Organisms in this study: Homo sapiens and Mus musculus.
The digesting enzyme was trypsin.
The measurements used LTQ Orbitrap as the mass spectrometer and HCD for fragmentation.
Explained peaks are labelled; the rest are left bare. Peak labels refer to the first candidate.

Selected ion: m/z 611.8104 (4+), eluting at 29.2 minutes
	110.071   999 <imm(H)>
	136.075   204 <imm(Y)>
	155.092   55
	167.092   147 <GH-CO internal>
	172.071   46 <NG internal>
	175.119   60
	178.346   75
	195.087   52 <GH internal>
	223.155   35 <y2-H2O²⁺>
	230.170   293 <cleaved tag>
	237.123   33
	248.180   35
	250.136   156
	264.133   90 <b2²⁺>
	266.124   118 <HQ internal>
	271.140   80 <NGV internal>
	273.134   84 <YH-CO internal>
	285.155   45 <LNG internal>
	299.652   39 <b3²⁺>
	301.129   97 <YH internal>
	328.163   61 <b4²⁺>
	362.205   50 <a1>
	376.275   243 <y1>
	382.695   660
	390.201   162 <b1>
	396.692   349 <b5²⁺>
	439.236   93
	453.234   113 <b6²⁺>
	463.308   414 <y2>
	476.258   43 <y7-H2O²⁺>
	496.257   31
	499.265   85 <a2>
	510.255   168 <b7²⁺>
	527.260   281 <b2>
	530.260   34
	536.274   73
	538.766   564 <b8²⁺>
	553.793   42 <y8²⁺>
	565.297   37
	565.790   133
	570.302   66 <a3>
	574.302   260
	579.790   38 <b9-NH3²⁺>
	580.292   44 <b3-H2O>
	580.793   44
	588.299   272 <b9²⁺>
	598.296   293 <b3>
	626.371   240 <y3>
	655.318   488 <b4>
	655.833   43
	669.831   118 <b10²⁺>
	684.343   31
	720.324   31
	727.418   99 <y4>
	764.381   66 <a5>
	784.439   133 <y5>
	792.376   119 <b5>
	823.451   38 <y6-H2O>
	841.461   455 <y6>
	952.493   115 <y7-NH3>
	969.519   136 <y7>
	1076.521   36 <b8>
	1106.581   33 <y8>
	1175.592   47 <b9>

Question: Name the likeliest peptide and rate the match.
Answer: [+229.1629]-C[+57.0215]HAGHLNGVYHQGGTYSK[+229.1629]
Assignment confidence: 99%
Also possible: none found

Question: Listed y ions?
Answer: y1, y2, y3, y4, y5, y6, y7 and y8.

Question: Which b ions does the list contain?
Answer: b1, b2, b3, b4, b5, b6, b7, b8, b9 and b10.

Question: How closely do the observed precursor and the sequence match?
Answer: Since the calculated m/z is 611.8128, the error works out to -3.9 ppm.